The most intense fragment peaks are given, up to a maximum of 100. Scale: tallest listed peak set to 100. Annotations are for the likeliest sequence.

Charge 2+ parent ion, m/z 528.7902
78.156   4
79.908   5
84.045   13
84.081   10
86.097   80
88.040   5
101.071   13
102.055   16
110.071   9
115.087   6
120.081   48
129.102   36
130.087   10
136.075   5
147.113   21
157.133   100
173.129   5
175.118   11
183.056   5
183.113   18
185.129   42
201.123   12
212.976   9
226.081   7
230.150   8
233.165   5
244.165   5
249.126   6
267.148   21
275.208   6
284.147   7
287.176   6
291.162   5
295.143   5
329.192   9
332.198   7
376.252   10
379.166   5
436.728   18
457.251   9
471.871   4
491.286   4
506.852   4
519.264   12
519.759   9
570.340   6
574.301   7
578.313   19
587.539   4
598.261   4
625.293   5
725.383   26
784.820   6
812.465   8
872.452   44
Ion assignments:
147.113  y1 +K
275.208  y2 +K
376.252  y3 +T
491.286  y4 +D
578.313  y5 +S
725.383  y6 +F
872.452  y7 +F
436.728  y7 2+
185.129  b2 +AI
332.198  b3 +F
129.102  y1-H2O
130.087  y1-NH3
157.133  a2
230.150  int(TK)
267.148  int(FF-CO)
295.143  int(FF)
84.081  imm(K-NH3)
86.097  imm(L/I)
88.040  imm(D)
120.081  imm(F)
Peptide call: AIFFSDTKK
ID confidence: 0.99
Modified residues: none; Elemental formula: C50H77N11O14; Bonds covered: 7 of 8; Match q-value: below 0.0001; Species: Bos taurus

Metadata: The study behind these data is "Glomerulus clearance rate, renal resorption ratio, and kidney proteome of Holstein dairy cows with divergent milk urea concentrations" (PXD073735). Source species: Bos taurus. The sample: strain: German Holstein; material: kidney cortex and medulla; medium: total mixed ration, 15% crude protein. The protease used was trypsin. Instrument for these spectra: Q Exactive HF.